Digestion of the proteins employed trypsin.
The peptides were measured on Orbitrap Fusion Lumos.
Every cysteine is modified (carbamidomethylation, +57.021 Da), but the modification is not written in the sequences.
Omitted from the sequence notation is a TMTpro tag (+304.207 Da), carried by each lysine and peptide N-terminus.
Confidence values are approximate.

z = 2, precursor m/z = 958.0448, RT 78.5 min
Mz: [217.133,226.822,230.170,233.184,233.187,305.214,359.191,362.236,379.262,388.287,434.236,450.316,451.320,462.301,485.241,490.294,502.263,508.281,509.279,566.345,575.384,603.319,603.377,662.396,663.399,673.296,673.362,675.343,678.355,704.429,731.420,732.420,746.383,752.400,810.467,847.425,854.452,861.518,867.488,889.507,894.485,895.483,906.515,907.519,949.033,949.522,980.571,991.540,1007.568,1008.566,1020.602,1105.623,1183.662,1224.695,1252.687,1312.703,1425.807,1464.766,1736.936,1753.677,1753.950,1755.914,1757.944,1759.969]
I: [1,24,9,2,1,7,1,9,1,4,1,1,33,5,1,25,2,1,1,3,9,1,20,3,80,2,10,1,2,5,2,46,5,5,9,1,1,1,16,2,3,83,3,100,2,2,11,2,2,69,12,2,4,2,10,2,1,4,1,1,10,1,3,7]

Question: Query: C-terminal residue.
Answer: Lysine, i.e. K.

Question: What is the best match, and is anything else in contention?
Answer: GQIEYIPFPDK
Confidence: 99%
Runners-up: n/a

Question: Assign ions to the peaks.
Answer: 907.519 y5 | 895.483 b5 | 663.399 y3 | 1008.566 b6 | 732.420 b4 | 451.320 y1 | 490.294 b2 | 603.377 b3 | 867.488 a5 | 1020.602 y6 | 980.571 a6 | 1252.687 b8 | 810.467 y4 | 575.384 a3 | 362.236 b1 | 305.214 intact tag | 704.429 a4 | 462.301 a2 | 1464.766 b10 | 1183.662 y7 | 566.345 y2 | 949.033 precursor-H2O++ | 1224.695 a8 | 1105.623 b7 | 889.507 y5-H2O | 991.540 b6-NH3 | 1312.703 y8 | 949.522 precursor-NH3++